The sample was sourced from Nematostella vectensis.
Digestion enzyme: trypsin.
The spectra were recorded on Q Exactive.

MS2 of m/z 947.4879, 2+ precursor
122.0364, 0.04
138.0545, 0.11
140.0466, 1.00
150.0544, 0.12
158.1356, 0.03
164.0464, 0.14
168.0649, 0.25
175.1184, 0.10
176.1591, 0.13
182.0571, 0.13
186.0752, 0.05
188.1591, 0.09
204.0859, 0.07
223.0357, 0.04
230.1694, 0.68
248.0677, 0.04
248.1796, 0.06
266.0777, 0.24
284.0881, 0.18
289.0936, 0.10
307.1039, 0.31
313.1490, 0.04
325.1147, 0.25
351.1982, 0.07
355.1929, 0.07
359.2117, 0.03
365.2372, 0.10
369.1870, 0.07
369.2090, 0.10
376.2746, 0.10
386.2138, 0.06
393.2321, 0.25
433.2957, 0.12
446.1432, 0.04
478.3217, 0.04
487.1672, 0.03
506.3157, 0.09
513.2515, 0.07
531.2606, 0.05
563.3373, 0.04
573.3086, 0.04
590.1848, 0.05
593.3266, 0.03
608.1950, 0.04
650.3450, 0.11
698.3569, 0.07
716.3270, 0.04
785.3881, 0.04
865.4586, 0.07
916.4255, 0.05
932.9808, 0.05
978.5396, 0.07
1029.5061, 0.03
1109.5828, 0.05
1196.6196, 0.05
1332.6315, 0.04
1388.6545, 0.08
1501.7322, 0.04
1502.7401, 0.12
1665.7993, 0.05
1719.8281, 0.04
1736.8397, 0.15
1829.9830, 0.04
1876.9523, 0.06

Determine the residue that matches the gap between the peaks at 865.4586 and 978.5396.
The gap comes to 113.0810. The residue that fits is leucine or isoleucine (L/I), residue mass 113.0841.

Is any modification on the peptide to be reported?
Yes, a TMT 6/10/11-plex tag on the N-terminus.

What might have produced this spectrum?
(tmt)-YLGSSQIMSPQSPNR
Chance of being right: 0.99

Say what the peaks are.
[(175.1184, "y1"), (230.1694, "cleaved tag"), (365.2372, "a1"), (369.1870, "y3-NH3"), (386.2138, "y3"), (393.2321, "b1"), (478.3217, "a2"), (506.3157, "b2"), (563.3373, "b3"), (698.3569, "y6"), (785.3881, "y7"), (865.4586, "b6"), (916.4255, "y8"), (978.5396, "b7"), (1029.5061, "y9"), (1109.5828, "b8"), (1196.6196, "b9"), (1388.6545, "y13"), (1501.7322, "y14")]

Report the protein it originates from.
Uncharacterized protein (NEMVEDRAFT_v1g116118, A7SF60), residues 18 to 32.

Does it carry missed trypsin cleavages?
No.

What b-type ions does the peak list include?
b1, b2, b3, b6, b7, b8 and b9.